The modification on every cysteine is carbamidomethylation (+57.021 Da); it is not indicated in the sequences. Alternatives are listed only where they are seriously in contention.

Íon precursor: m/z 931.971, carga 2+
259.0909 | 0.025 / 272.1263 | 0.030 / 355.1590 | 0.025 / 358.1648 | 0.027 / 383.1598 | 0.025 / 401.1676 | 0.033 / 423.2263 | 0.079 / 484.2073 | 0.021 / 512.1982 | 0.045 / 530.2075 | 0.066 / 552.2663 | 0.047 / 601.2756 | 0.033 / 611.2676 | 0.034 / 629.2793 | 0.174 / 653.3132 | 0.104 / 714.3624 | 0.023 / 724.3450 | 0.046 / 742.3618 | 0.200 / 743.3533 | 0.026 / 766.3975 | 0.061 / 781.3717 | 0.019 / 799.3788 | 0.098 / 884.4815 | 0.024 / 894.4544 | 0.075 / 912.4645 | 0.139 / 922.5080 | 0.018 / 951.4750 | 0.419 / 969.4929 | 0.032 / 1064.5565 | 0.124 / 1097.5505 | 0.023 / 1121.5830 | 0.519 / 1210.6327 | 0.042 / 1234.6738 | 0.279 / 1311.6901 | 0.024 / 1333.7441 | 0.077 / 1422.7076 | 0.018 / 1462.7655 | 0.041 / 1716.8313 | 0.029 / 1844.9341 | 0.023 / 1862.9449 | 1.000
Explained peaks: 423.2263 y3; 552.2663 y4; 653.3132 y5; 766.3975 y6; 894.4544 y7; 951.4750 y8; 1064.5565 y9; 1121.5830 y10; 1234.6738 y11; 1333.7441 y12; 1462.7655 y13; 272.1263 b3; 401.1676 b4; 530.2075 b5; 629.2793 b6; 742.3618 b7; 799.3788 b8; 912.4645 b9; 969.4929 b10; 1097.5505 b11; 1210.6327 b12; 1311.6901 b13; 1716.8313 b16; 383.1598 b4-H2O; 512.1982 b5-H2O; 611.2676 b6-H2O; 724.3450 b7-H2O; 781.3717 b8-H2O; 1422.7076 b14-H2O; 714.3624 a7; 1862.9449 parent; 259.0909 int(EE)
Proposed sequence: N(+0.98)GVEEVLGLGQLTEFEK (prob. 0.99)
Mods: deamidation on N1; Elemental formula: C82H131N19O30; Explained intensity: 95%; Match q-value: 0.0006; Measured neutral mass: 1861.927 Da; Order taken from the database: N1-V3, F15-E16

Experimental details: Sample conditions: organism: Hordeum vulgare; strain: Golden Promise; material: embryo; extract: phosphopeptide enrichment (HAMMOC, titania). The digestion used trypsin. Note that the instrument was TripleTOF 5600.